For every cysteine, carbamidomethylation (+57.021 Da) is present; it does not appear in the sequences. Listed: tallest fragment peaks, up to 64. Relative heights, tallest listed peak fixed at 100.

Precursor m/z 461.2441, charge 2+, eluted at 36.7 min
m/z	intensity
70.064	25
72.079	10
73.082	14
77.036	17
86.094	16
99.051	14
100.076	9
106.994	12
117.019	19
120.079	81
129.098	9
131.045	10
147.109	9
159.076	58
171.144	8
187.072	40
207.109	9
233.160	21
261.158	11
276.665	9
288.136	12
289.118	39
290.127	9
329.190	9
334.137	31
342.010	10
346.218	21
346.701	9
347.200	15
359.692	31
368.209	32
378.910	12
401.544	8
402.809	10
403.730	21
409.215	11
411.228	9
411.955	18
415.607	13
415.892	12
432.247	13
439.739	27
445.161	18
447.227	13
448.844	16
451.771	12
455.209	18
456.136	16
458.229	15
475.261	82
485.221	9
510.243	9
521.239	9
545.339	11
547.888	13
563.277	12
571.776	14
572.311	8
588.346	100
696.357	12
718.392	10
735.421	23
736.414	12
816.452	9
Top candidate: DAFLEK[+43.0058]R, probability 80%
Observed mass: 920.474 Da
What each peak is:
m/z 346.218: y2
m/z 475.261: y3
m/z 588.346: y4
m/z 735.421: y5
m/z 368.209: y5^2
m/z 403.730: y6^2
m/z 187.072: b2
m/z 334.137: b3
m/z 447.227: b4
m/z 329.190: y2-NH3
m/z 458.229: y3-NH3
m/z 718.392: y5-NH3
m/z 359.692: y5-NH3^2
m/z 159.076: a2
m/z 261.158: int. FL
m/z 86.094: imm(L/I)
m/z 120.079: imm(F)

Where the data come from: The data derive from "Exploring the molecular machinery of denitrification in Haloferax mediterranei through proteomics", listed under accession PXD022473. Organism(s): Haloferax mediterranei ATCC 33500. Conditions of this sample: strain: R-4 (ATCC 33500); material: membrane fraction (detergent micelles); genotype: wild type; treatment: anaerobic with 50 mM nitrate (denitrifying); time: 6 days anaerobic incubation; medium: 20% salt water with 0.5% yeast extract; extract: Triton X-100 solubilised membrane proteins; method: reversed-phase peptide LC, positive ESI QTOF, Auto MS/MS. The digest was prepared with trypsin. The experiment used CID for fragmentation.